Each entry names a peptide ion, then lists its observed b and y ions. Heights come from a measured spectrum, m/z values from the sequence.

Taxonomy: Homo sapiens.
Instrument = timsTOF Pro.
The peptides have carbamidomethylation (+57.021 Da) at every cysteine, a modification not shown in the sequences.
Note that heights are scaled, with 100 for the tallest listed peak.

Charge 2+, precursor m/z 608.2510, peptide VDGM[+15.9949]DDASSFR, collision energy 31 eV
409.219 ... 51% y3
496.251 ... 96% y4
567.289 ... 100% y5
649.213 ... 54% b6
682.315 ... 79% y6
797.342 ... 53% y7
1001.399 ... 56% y9
1116.426 ... 50% y10

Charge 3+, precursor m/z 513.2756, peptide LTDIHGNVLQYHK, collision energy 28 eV
284.172 ... 23% y2
330.166 ... 20% b3
376.190 ... 34% b7++
394.227 ... 19% y6++
443.250 ... 17% b4
447.235 ... 25% y3
548.288 ... 100% y9++
575.294 ... 29% y4
580.309 ... 30% b5
604.830 ... 31% y10++
637.330 ... 17% b6
662.344 ... 32% y11++
688.378 ... 20% y5
712.868 ... 98% y12++
751.373 ... 22% b7
787.446 ... 17% y6
850.442 ... 15% b8
901.489 ... 22% y7
958.510 ... 61% y8
963.526 ... 18% b9
1091.584 ... 25% b10
1095.569 ... 17% y9

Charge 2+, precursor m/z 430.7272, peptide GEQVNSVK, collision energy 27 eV
315.130 ... 59% b3
333.213 ... 100% y3
447.256 ... 62% y4
546.325 ... 54% y5
674.383 ... 65% y6
803.426 ... 65% y7

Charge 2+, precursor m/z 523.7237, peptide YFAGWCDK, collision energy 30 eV
311.139 ... 94% b2
422.170 ... 52% y3
608.250 ... 45% y4
665.271 ... 100% y5
736.308 ... 78% y6
883.377 ... 86% y7

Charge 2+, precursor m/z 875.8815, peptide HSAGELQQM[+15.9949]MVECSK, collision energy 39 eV
394.175 ... 100% y3
482.199 ... 100% b5
523.218 ... 98% y4
595.283 ... 100% b6
622.286 ... 75% y5
723.342 ... 75% b7
753.327 ... 88% y6
851.401 ... 42% b8
1028.421 ... 90% y8
1129.476 ... 35% b10
1357.588 ... 57% b12
1455.628 ... 42% y12
1517.618 ... 54% b13

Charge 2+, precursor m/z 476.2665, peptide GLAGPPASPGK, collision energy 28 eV
388.219 ... 31% y4
459.256 ... 69% y5
556.309 ... 68% y6
564.314 ... 74% b7
651.346 ... 65% b8
653.362 ... 100% y7
710.383 ... 61% y8
781.420 ... 81% y9

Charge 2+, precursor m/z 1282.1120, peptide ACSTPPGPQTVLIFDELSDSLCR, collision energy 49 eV
335.150 ... 50% y2
420.155 ... 50% b4
517.208 ... 70% b5
535.266 ... 68% y4
614.260 ... 65% b6
650.293 ... 100% y5
737.325 ... 81% y6
979.451 ... 51% y8
1094.478 ... 77% y9
1096.509 ... 93% b11
1209.593 ... 19% b12
1241.547 ... 25% y10
1322.677 ... 8% b13
1467.715 ... 60% y12

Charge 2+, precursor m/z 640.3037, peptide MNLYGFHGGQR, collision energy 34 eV
246.091 ... 16% b2
359.175 ... 8% b3
417.220 ... 20% y4
522.238 ... 10% b4
554.279 ... 22% y5
579.260 ... 8% b5
701.348 ... 11% y6
726.328 ... 10% b6
758.369 ... 100% y7
863.387 ... 4% b7
921.433 ... 17% y8
1034.517 ... 13% y9
1148.560 ... 10% y10

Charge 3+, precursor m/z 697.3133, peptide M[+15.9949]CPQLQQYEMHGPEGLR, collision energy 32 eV
533.185 ... 82% b4
628.341 ... 67% y6
765.400 ... 89% y7
891.933 ... 100% y15++
1188.547 ... 68% y10